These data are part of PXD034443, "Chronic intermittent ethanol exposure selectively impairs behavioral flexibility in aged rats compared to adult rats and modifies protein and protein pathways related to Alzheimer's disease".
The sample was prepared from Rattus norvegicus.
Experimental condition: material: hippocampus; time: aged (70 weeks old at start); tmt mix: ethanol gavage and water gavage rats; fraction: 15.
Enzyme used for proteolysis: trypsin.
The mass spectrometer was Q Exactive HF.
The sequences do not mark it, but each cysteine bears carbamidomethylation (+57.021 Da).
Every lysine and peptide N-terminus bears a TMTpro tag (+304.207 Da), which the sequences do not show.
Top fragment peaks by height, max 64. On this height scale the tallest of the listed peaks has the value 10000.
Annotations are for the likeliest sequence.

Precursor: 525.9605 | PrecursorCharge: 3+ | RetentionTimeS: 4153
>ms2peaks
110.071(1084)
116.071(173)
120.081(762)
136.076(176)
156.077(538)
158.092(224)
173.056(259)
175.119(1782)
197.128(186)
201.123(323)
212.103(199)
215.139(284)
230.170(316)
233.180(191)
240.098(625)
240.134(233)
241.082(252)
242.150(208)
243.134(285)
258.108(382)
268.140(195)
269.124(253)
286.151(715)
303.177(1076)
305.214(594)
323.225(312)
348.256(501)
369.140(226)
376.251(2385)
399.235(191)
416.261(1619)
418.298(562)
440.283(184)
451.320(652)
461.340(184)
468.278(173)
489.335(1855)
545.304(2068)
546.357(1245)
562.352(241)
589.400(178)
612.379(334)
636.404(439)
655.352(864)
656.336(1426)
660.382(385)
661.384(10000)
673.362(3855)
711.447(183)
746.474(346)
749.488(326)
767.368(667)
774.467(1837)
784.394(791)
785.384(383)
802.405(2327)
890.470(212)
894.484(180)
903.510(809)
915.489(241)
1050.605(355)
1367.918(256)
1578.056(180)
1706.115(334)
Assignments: y1-NH3 = 158.092; int. GD = 173.056; y1 = 175.119; int. LE-CO = 215.139; int. EQ-H2O = 240.098; int. IQ = 242.150; int. LE = 243.134; int. EQ = 258.108; y2-NH3 = 286.151; y2 = 303.177; whole tag = 305.214; a1 = 348.256; b1 = 376.251; y3-NH3 = 399.235; y3 = 416.261; a2 = 461.340; b2 = 489.335; y4 = 545.304; b3 = 546.357; y5-H2O = 655.352; y5-NH3 = 656.336; b4 = 661.384; y5 = 673.362; a5 = 746.474; b5 = 774.467; y6-H2O = 784.394; y6-NH3 = 785.384; y6 = 802.405; b6 = 903.510; y7 = 915.489
Likeliest peptide: ALGDLEQEIQR, very high
PTMs: only the fixed ones | Molecular formula: C61[13C]7H115N17[15N]2O23 | Monoisotopic mass: 1574.8589 Da | Precursor mass error: +0.5 ppm | Bonds covered: 10 of 10 | Measured neutral mass: 1574.860 Da